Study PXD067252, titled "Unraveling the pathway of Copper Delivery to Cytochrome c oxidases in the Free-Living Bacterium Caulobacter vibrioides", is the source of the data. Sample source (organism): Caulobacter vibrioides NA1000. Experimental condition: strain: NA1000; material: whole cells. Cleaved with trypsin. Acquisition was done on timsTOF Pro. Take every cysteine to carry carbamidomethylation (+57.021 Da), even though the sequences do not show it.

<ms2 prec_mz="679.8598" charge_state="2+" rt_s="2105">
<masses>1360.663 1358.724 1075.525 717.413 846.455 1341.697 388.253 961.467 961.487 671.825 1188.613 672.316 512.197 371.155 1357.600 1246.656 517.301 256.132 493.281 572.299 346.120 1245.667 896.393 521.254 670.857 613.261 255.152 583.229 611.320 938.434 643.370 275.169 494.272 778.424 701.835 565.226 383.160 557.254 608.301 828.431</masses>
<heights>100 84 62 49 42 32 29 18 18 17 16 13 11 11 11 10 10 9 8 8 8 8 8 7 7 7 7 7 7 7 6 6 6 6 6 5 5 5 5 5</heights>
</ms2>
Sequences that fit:
* LGLNDETVEGLAK | very strong, 99%
Mods: none | Calculated mass: 1357.7089 Da | Error: -2.8 ppm | Share of listed intensity explained: 35% | Bond coverage: 7 of 12 | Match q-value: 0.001 | From protein: Pyruvate, phosphate dikinase (CCNA_01538, A0A0H3C7L8) | Location: 120-132 | Observed mass: 1357.705 Da
Peak annotations: y4 (388.25), y5 (517.30), precursor-H2O(2+) (670.86), y7 (717.41), y8-H2O (828.43), y8 (846.46), y9 (961.49), y10 (1075.53), y11 (1188.61)